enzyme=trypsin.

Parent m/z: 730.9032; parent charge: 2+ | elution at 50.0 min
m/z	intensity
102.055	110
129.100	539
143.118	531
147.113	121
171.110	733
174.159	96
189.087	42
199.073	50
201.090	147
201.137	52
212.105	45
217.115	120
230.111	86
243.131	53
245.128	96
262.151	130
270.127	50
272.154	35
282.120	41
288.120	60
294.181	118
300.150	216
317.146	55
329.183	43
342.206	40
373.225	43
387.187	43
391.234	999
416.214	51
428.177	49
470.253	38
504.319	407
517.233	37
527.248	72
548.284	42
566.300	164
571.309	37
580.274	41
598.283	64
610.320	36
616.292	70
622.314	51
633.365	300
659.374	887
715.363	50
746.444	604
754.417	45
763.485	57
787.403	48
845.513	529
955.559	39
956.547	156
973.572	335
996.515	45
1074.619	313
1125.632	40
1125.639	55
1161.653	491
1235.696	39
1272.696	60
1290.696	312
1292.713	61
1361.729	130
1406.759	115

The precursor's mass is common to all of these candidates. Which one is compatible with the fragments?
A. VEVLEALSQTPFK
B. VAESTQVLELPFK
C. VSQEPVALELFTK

Final answer: B, VAESTQVLELPFK.

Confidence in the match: very high, 99%
Annotation:
147.113	y1
294.181	y2
391.234	y3
504.319	y4
633.365	y5
746.444	y6
845.513	y7
973.572	y8
1074.619	y9
1161.653	y10
1290.696	y11
1361.729	y12
171.110	b2
387.187	b4
616.292	b6
715.363	b7
373.225	y3-H2O
955.559	y8-H2O
956.547	y8-NH3
598.283	b6-H2O
143.118	a2
189.087	ST internal
245.128	PF internal
288.120	AES internal
317.146	STQ internal
329.183	TQV internal
416.214	STQV internal
102.055	immonium E